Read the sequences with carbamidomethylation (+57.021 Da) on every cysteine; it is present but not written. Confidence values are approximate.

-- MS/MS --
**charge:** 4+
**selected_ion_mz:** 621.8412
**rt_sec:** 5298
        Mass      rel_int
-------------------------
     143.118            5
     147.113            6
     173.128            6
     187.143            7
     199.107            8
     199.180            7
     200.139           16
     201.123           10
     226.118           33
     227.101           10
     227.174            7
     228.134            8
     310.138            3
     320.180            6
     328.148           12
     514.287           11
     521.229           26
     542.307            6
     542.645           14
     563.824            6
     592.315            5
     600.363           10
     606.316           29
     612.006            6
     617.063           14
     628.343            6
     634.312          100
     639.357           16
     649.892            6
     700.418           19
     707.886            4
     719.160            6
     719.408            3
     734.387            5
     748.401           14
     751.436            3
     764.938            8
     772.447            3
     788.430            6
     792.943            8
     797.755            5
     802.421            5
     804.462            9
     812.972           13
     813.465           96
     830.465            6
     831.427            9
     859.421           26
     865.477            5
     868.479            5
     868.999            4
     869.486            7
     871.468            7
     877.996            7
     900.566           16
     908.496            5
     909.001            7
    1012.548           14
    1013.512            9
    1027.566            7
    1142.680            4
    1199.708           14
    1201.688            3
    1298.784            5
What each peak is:
147.113 → y1 +K
900.566 → y8
1142.680 → y10 +Q[+0.9840]L
1199.708 → y11 +G
600.363 → y11++
1298.784 → y12 +V
649.892 → y12++
700.418 → y13++ +T
764.938 → y14++ +E
813.465 → y15++ +P
542.645 → y15+++
521.229 → b4
634.312 → b5 +L
859.421 → b7 +PQ
804.462 → y15-H2O++
868.479 → y16-H2O++
606.316 → a5
831.427 → a7
173.128 → int TV-CO
199.107 → int PE-CO
200.139 → int NL-CO
201.123 → int TV
226.118 → int PQ
227.101 → int PE
228.134 → int NL
310.138 → int PET-H2O
328.148 → int PET
Putative peptide: RFCGLPQPETVGQ[+0.9840]LGTVLRNLK
Assignment confidence: strong
Other possibilities: none in contention
Elemental formula: C109H182N32O32S; Precursor error: +1.5 ppm; Intensity explained: 66%; Protein: Myeloperoxidase (MPO, P05164); Location: 604-625; Protein's organism: Homo sapiens; Observed mass: 2483.336 Da; Residues the ladder does not order: R1-G4, P6-Q7, Q13-L14, G15-L21

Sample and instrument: Derived from Homo sapiens. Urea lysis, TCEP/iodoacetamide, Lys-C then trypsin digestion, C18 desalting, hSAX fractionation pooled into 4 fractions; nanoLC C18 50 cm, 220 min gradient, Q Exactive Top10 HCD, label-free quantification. The proteins underwent trypsin digestion. Ion dissociation was performed by HCD.